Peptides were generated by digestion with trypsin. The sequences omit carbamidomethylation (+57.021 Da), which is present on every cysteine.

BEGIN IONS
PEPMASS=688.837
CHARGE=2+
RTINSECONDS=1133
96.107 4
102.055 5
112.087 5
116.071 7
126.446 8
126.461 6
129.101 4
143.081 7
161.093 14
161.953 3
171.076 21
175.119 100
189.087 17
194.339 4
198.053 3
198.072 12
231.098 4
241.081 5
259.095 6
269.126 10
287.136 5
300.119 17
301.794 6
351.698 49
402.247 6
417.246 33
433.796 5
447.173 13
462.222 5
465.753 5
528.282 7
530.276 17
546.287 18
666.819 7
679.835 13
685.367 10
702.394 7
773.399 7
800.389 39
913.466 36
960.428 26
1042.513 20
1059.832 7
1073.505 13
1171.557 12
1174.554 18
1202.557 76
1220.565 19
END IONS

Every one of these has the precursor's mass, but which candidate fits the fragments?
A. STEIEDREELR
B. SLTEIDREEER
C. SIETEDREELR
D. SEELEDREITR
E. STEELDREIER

STEELDREIER, option E. How many b and y ions does each candidate match? 9 for A, 3 for B, 7 for C, 2 for D and 12 for E.

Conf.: confident, 99%
Identified fragments: {"y(1)": 175.119, "y(3)": 417.246, "y(4)": 546.287, "y(5)": 702.394, "y(5)^2+": 351.698, "y(7)^2+": 465.753, "y(8)^2+": 530.276, "b(2)": 189.087, "b(4)": 447.173, "b(8)": 960.428, "b(9)": 1073.505, "b(10)": 1202.557, "y(2)-NH3": 287.136, "y(4)-H2O": 528.282, "y(5)-NH3": 685.367, "y(6)-NH3": 800.389, "y(7)-NH3": 913.466, "y(8)-NH3": 1042.513, "y(9)-NH3": 1171.557, "b(2)-H2O": 171.076, "b(3)-H2O": 300.119, "a(2)": 161.093, "a(10)": 1174.554, "p-H2O^2+": 679.835, "internal-TE": 231.098, "internal-EE-H2O": 241.081, "internal-EE": 259.095, "E immonium": 102.055, "R-NH3 immonium": 112.087}